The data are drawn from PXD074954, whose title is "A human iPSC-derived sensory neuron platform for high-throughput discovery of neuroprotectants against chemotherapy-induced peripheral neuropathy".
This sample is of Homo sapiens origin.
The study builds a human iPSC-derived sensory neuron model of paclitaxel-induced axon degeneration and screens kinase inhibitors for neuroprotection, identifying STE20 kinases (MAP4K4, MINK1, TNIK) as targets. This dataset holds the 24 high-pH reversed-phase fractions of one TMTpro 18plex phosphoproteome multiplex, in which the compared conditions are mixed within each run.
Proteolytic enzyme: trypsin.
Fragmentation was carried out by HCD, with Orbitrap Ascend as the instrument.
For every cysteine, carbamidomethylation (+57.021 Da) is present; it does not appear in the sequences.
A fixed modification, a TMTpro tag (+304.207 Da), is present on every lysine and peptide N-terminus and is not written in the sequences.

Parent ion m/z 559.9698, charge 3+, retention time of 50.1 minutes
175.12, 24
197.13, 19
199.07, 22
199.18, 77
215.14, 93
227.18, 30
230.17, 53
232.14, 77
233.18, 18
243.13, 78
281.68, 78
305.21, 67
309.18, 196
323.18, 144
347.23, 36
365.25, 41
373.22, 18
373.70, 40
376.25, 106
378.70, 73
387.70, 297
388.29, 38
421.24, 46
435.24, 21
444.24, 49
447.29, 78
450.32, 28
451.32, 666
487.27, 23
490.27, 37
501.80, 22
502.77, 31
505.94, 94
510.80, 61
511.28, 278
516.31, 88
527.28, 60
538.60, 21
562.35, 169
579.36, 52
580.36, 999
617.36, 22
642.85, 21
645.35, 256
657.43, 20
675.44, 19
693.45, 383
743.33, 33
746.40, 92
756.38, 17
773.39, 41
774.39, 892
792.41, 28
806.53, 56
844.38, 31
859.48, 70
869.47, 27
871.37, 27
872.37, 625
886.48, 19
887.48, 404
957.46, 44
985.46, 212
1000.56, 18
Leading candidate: AAS(+79.97)EELLEK
Match confidence: 99%
Runners-up: nothing close
Monoisotopic mass: 1676.8883 Da; Matched intensity: 71%; Organism: Homo sapiens
Peak annotations: 199.18 (internal LL-28); 215.14 (internal EL-28); 227.18 (internal LL); 243.13 (internal EL); 281.68 (y2-18^2); 305.21 (whole tag); 347.23 (y3^2); 376.25 (b1); 447.29 (b2); 451.32 (y1); 516.31 (b3-98); 562.35 (y2-18); 580.36 (y2); 645.35 (b4-98); 675.44 (y3-18); 693.45 (y3); 743.33 (b4); 774.39 (b5-98); 806.53 (y4); 844.38 (a5); 872.37 (b5); 887.48 (b6-98); 957.46 (a6); 985.46 (b6); 1000.56 (b7-98)